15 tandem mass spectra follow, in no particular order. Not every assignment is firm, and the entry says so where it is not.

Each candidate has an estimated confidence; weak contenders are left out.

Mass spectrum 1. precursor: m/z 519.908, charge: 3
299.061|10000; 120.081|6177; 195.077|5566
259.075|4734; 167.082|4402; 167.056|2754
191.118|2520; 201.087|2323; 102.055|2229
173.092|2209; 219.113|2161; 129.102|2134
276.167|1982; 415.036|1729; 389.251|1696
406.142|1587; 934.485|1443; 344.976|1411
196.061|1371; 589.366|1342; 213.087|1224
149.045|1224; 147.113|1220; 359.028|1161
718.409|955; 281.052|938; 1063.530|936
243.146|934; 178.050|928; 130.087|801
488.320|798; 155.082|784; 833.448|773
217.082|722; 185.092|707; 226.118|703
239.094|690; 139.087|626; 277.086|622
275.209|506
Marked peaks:
m/z 147.113: y1 +K
m/z 275.209: y2 +K
m/z 389.251: y3 +N
m/z 488.320: y4 +V
m/z 589.366: y5 +T
m/z 718.409: y6 +E
m/z 934.485: y8 +TD
m/z 1063.530: y9 +E
m/z 277.086: b2 +EM[Oxidation]
m/z 129.102: y1-H2O
m/z 130.087: y1-NH3
m/z 213.087: b2-CH4SO
m/z 259.075: b2-H2O
m/z 406.142: b3-H2O
m/z 102.055: a1
m/z 120.081: immonium F
Putative peptide: EM[Oxidation]FAETDETVNKK (prob. 99%)

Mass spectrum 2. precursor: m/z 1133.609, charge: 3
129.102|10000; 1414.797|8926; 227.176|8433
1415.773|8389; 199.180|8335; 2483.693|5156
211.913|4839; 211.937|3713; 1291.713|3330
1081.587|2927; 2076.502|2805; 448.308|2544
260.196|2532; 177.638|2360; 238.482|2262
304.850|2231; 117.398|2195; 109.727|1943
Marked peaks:
m/z 260.196: y2 +LK
m/z 1414.797: y14
m/z 1291.713: y25 2+
m/z 227.176: b2 +IL
m/z 129.102: y1-H2O
m/z 199.180: a2
Putative peptide: ILMDC[+71.0371]GISPDDRVGVLTKPSLEMSAAVLGVLK (prob. 60%)

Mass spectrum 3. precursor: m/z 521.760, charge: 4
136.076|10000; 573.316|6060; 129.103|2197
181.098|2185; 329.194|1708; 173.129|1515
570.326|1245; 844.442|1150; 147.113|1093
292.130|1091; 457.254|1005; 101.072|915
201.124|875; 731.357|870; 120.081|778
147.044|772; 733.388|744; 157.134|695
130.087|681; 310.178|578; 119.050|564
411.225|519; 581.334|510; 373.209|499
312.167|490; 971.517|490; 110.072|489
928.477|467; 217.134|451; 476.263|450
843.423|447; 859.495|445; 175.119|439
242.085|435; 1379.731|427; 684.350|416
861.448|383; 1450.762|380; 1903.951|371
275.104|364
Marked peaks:
m/z 147.113: y1 +K
m/z 310.178: y2 +Y
m/z 411.225: y3 +T
m/z 581.334: y5 +GI
m/z 843.423: y7 +FD
m/z 971.517: y8 +K
m/z 1379.731: y12
m/z 1450.762: y13 +A
m/z 292.130: b2 +YQ
m/z 129.103: y1-H2O
m/z 130.087: y1-NH3
m/z 1903.951: y18-NH3
m/z 275.104: b2-NH3
m/z 101.072: immonium Q
m/z 110.072: immonium H
m/z 120.081: immonium F
m/z 136.076: immonium Y
Putative peptide: YQGGNNAGHTIKFDGITYK (prob. 99%)

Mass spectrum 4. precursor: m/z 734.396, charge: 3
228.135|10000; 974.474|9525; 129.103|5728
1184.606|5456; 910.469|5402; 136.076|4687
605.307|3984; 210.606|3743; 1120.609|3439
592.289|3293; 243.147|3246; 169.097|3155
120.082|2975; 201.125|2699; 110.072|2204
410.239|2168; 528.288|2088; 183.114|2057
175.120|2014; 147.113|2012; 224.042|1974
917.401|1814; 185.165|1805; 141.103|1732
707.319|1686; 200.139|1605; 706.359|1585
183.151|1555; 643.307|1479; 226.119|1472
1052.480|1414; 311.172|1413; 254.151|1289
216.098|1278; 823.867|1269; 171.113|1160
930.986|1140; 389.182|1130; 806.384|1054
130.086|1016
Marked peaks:
m/z 175.120: y1 +R
m/z 592.289: y5
m/z 707.319: y6 +D
m/z 806.384: y7 +V
m/z 974.474: y9 +PA
m/z 1184.606: y11 +PI
m/z 930.986: y17 2+
m/z 228.135: b3 +GAV
m/z 528.288: y5-CH4SO
m/z 1120.609: y11-CH4SO
m/z 410.239: b5-H2O
m/z 200.139: a3
m/z 136.076: immonium Y
Putative peptide: GAVLSIAYNKPIPAVDGNVM[Oxidation]R (prob. 90%)

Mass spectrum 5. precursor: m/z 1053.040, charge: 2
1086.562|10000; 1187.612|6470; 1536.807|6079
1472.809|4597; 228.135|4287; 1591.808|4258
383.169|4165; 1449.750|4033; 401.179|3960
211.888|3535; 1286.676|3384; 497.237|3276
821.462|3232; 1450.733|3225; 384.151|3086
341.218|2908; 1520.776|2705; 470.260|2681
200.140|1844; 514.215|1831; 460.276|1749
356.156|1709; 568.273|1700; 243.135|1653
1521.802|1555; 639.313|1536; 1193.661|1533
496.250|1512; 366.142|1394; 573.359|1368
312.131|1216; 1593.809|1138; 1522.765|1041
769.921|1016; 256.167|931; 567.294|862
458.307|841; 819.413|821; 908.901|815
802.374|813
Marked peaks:
m/z 460.276: y4
m/z 573.359: y5 +I
m/z 1086.562: y10
m/z 1187.612: y11 +T
m/z 1286.676: y12 +V
m/z 1449.750: y13 +Y
m/z 1520.776: y14 +A
m/z 1591.808: y15 +A
m/z 401.179: b5
m/z 819.413: b9
m/z 312.131: b4-H2O
m/z 383.169: b5-H2O
m/z 384.151: b5-NH3
m/z 496.250: b6-H2O
m/z 497.237: b6-NH3
m/z 567.294: b7-H2O
m/z 568.273: b7-NH3
m/z 639.313: b8-NH3
m/z 802.374: b9-NH3
m/z 243.135: internal IE
m/z 256.167: internal AIA
m/z 514.215: internal PETAD
Putative peptide: GGNTAIAAYVTPETADIEALK (prob. 90%)

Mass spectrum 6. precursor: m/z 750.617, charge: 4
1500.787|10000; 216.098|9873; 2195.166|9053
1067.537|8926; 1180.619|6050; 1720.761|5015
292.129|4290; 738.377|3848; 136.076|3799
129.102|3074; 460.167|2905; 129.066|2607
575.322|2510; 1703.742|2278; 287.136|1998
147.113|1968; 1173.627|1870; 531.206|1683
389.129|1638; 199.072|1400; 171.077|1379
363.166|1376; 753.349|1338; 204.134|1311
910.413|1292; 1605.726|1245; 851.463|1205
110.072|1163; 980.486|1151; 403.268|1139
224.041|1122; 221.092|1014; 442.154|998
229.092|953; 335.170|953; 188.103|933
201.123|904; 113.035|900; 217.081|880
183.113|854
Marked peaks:
m/z 147.113: y1 +K
m/z 403.268: y3 +QK
m/z 575.322: y5 +GD
m/z 738.377: y6 +Y
m/z 851.463: y7 +L
m/z 1067.537: y9 +SE
m/z 1180.619: y10 +I
m/z 216.098: b2 +TN
m/z 287.136: b3 +A
m/z 1720.761: b15
m/z 910.413: b16 2+ +V
m/z 129.102: y1-H2O
m/z 199.072: b2-NH3
m/z 1703.742: b15-NH3
m/z 188.103: a2
m/z 129.066: internal AG
m/z 183.113: internal TV-H2O
m/z 201.123: internal TV
m/z 217.081: internal SE
m/z 221.092: internal YG
m/z 229.092: internal NN
m/z 110.072: immonium H
m/z 136.076: immonium Y
Putative peptide: TNAGC[+71.0371]C[+71.0371]LHVHTVNNNVISELYGDQKK (prob. 90%)

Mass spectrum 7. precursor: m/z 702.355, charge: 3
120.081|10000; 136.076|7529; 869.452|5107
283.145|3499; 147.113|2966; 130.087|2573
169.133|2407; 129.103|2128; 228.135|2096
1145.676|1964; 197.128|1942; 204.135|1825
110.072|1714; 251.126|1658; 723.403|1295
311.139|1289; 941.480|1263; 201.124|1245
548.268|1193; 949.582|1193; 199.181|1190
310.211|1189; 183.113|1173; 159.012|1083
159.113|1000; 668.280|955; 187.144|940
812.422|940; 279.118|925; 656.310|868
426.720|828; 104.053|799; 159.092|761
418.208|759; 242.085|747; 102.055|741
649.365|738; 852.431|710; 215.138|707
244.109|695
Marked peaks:
m/z 147.113: y1 +K
m/z 649.365: y5
m/z 812.422: y6 +Y
m/z 869.452: y7 +G
m/z 311.139: b2 +FY
m/z 668.280: b5 +GWN
m/z 129.103: y1-H2O
m/z 130.087: y1-NH3
m/z 852.431: y7-NH3
m/z 426.720: y7-NH3 2+
m/z 283.145: a2
m/z 183.113: internal LS-H2O
m/z 187.144: internal TL-CO
m/z 197.128: internal TL-H2O
m/z 201.124: internal LS
m/z 215.138: internal TL
m/z 228.135: internal NI
m/z 244.109: internal GW
m/z 120.081: immonium F
m/z 136.076: immonium Y
m/z 159.092: immonium W
Putative peptide: FYGWNPATLSVGYFQNIK (prob. 90%)

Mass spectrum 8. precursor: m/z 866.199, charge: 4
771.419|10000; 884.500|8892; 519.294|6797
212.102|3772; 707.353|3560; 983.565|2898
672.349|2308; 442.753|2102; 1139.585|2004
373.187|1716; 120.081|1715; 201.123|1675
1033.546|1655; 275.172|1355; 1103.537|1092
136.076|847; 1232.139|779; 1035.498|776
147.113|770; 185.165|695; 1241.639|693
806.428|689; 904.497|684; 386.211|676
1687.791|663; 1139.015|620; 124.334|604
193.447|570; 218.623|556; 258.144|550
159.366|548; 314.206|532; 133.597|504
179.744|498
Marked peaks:
m/z 147.113: y1 +K
m/z 275.172: y2 +Q
m/z 519.294: y4 +PF
m/z 707.353: y6 +GM
m/z 806.428: y7 +V
m/z 1103.537: y19 2+
m/z 672.349: b6
m/z 771.419: b7 +V
m/z 386.211: b7 2+
m/z 884.500: b8 +I
m/z 442.753: b8 2+
m/z 983.565: b9 +V
m/z 258.144: y2-NH3
m/z 120.081: b2-NH3 2+
m/z 201.123: internal VT
m/z 314.206: internal IVT
m/z 373.187: internal PFQ
Putative peptide: VRGMDIVIVTTANTDEEARELLTQVGMPFQK (prob. 90%)

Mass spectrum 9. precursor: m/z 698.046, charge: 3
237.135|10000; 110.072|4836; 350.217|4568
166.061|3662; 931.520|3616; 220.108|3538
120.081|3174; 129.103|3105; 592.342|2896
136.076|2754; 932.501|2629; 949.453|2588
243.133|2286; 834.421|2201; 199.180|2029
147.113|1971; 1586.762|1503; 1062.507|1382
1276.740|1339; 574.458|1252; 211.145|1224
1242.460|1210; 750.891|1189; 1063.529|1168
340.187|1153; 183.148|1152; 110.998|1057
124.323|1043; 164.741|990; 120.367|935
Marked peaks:
m/z 147.113: y1 +K
m/z 834.421: y7
m/z 949.453: y8 +D
m/z 750.891: y13 2+
m/z 237.135: b2 +VH
m/z 350.217: b3 +L
m/z 592.342: b5 +IE
m/z 931.520: b8 +PLE
m/z 129.103: y1-H2O
m/z 183.148: internal PL-CO
m/z 211.145: internal PL
m/z 243.133: internal IE
m/z 340.187: internal IEP
m/z 110.072: immonium H
m/z 120.081: immonium F
Putative peptide: VHLIEPLEVIDFHNFAAK (prob. 90%)

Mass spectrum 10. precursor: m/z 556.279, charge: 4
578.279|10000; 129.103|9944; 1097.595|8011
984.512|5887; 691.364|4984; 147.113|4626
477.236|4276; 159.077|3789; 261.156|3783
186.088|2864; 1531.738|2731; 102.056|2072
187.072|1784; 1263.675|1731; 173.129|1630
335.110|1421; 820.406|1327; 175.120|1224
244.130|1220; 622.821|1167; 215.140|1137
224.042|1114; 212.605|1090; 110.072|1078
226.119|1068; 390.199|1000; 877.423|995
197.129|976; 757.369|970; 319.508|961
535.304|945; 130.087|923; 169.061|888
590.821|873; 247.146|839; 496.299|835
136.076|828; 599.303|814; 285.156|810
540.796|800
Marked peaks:
m/z 147.113: y1 +K
m/z 261.156: y2 +N
m/z 390.199: y3 +E
m/z 477.236: y4 +S
m/z 578.279: y5 +T
m/z 691.364: y6 +I
m/z 820.406: y7 +E
m/z 877.423: y8 +G
m/z 984.512: b8
m/z 1097.595: b9 +L
m/z 622.821: b10 2+ +M[+15.9949]
m/z 1531.738: b13 +TGE
m/z 129.103: y1-H2O
m/z 130.087: y1-NH3
m/z 244.130: y2-NH3
m/z 757.369: b13-H2O 2+
m/z 159.077: internal TG
m/z 169.061: internal GE-H2O
m/z 187.072: internal GE
m/z 197.129: internal IT-H2O
m/z 215.140: internal IT
m/z 102.056: immonium E
m/z 110.072: immonium H
m/z 136.076: immonium Y
Putative peptide: KYKPHGVC[+71.0371]LM[+15.9949]TGEITSENK (prob. 90%)

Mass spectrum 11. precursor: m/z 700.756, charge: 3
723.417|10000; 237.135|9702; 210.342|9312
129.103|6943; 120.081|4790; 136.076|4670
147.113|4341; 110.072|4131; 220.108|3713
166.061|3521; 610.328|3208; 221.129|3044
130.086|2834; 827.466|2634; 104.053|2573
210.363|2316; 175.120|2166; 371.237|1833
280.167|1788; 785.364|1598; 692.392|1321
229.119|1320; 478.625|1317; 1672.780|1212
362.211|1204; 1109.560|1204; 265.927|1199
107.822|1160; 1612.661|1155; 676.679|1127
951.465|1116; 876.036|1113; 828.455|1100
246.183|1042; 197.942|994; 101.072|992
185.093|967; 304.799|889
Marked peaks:
m/z 147.113: y1 +K
m/z 246.183: y2 +V
m/z 827.466: y8
m/z 876.036: y17 2+
m/z 237.135: b2 +VH
m/z 129.103: y1-H2O
m/z 130.086: y1-NH3
m/z 101.072: immonium Q
m/z 110.072: immonium H
Putative peptide: VHIGILSALQLKPGAQVEVK (prob. 90%)

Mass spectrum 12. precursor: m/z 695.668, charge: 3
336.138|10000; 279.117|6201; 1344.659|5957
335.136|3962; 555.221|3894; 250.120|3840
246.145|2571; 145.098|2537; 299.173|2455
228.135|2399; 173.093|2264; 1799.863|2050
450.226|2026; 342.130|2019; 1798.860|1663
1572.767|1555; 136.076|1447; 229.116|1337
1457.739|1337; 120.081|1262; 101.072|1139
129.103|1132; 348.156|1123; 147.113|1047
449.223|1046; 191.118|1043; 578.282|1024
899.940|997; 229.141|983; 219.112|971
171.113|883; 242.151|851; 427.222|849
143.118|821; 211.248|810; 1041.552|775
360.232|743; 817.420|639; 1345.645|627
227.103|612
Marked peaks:
m/z 147.113: y1 +K
m/z 1344.659: y11
m/z 1457.739: y12 +I
m/z 1572.767: y13 +D
m/z 1798.860: y15 +PE
m/z 899.940: y15 2+
m/z 173.093: b2 +TA
m/z 129.103: y1-H2O
m/z 145.098: a2
m/z 342.130: internal PED
m/z 1799.863: y15 isotope
Putative peptide: TANPEDIPEELRNGDC[+71.0371]LK (prob. 90%)

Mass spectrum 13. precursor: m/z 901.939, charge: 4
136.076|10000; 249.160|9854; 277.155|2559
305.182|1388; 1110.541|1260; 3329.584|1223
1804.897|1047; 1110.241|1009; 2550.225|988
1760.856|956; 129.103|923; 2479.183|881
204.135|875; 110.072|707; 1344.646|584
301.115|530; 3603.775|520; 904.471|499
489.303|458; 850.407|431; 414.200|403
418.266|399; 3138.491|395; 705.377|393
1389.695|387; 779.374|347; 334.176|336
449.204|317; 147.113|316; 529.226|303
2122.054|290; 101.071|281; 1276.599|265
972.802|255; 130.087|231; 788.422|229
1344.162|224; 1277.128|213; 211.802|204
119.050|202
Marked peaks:
m/z 147.113: y1 +K
m/z 204.135: y2 +G
m/z 305.182: y3 +T
m/z 418.266: y4 +L
m/z 489.303: y5 +A
m/z 705.377: y7 +SE
m/z 904.471: y9 +AQ
m/z 1389.695: y13
m/z 1760.856: y16 +PHH
m/z 2122.054: y19 +LTF
m/z 2479.183: y23
m/z 2550.225: y24 +A
m/z 277.155: b2 +YL
m/z 334.176: b3 +G
m/z 449.204: b4 +D
m/z 129.103: y1-H2O
m/z 130.087: y1-NH3
m/z 1110.541: y20-NH3 2+
m/z 249.160: a2
m/z 301.115: internal GDQ
m/z 414.200: internal LGDQ
m/z 101.071: immonium Q
m/z 110.072: immonium H
m/z 136.076: immonium Y
Putative peptide: YLGDQIDIHAGGQDLTFPHHENEIAQSEALTGK (prob. 99%)

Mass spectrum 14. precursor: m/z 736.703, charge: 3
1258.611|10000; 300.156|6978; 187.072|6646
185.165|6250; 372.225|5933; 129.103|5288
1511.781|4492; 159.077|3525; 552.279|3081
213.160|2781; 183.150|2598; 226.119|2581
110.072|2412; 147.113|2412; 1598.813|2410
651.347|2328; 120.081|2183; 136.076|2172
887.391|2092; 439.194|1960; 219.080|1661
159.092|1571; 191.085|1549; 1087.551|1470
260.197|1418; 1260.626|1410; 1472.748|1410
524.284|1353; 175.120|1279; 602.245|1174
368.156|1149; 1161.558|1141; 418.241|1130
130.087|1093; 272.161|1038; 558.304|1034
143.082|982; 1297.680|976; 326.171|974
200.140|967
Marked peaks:
m/z 147.113: y1 +K
m/z 372.225: y3 +PQ
m/z 558.304: y4 +W
m/z 1161.558: y9
m/z 1258.611: y10 +P
m/z 187.072: b2 +DA
m/z 300.156: b3 +L
m/z 129.103: y1-H2O
m/z 130.087: y1-NH3
m/z 159.077: a2
m/z 272.161: a3
m/z 185.165: internal LV-CO
m/z 213.160: internal LV
m/z 226.119: internal PQ
m/z 368.156: internal TEH
m/z 439.194: internal ATEH
m/z 602.245: internal PPYED
m/z 110.072: immonium H
m/z 136.076: immonium Y
m/z 159.092: immonium W
Putative peptide: DALVATEHLPPYEDVWPQK (prob. 90%)

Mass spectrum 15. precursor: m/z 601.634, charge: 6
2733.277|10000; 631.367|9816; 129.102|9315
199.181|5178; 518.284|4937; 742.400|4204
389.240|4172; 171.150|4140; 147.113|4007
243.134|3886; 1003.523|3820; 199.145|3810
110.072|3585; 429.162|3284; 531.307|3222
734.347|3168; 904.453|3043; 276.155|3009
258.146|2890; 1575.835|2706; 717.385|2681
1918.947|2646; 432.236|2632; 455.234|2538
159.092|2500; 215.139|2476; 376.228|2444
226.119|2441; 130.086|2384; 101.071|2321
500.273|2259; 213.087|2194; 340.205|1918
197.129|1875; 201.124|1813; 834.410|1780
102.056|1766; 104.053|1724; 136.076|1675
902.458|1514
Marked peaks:
m/z 147.113: y1 +K
m/z 276.155: y2 +E
m/z 389.240: y3 +L
m/z 518.284: y4 +E
m/z 631.367: y5 +L
m/z 1918.947: b16
m/z 2733.277: b23
m/z 129.102: y1-H2O
m/z 130.086: y1-NH3
m/z 258.146: y2-H2O
m/z 500.273: y4-H2O
m/z 742.400: y6-NH3
m/z 213.087: internal PD
m/z 215.139: internal EL-CO
m/z 243.134: internal EL
m/z 429.162: internal PDTD
m/z 101.071: immonium Q
m/z 102.056: immonium E
m/z 104.053: immonium M
m/z 110.072: immonium H
Putative peptide: KLNESHEELQMTHDLLKEEPDTDLQLELEK (prob. 60%)

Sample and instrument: The biological source of the sample is Bacillus subtilis subsp. subtilis str. 168. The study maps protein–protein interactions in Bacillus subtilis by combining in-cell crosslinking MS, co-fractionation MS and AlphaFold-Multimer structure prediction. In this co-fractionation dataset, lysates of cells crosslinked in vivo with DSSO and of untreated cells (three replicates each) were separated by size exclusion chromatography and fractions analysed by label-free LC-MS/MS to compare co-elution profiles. The sample was digested using trypsin. The mass spectrometer used for acquisition was Q Exactive.